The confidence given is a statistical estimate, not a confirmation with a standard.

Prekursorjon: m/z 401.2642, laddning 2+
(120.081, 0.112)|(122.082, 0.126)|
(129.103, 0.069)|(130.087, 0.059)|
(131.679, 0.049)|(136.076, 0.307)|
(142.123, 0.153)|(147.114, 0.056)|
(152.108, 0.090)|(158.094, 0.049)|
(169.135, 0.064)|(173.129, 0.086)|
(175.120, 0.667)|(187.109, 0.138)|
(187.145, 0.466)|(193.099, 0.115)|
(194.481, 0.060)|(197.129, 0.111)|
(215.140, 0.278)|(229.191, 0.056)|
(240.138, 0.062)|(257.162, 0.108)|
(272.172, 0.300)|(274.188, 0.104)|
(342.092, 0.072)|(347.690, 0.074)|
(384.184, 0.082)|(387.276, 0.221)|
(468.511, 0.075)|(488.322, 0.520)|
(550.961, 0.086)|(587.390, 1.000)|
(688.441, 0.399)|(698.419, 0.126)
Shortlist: {"LTVTIVR": "99%"}
PTMs: none; Formula: C36H68N10O10; Calculated monoisotopic mass: 800.5120 Da; Precursor mass error: +2.3 ppm; Explained intensity: 62%; Bond coverage: 6 of 6; Protein: Synaptotagmin-16 (SYT16, Q17RD7); Residues: 367-373; Residues the ladder does not order: none
Peaks accounted for:
y_1-NH3	158.094
y_1	175.120
a_2	187.145
b_2-H2O	197.129
b_2	215.140
y_2-NH3	257.162
y_2	274.188
y_3	387.276
y_4	488.322
y_5	587.390
y_6	688.441

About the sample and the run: Organism(s): Homo sapiens. The sample was digested using trypsin. Precursors were fragmented using HCD.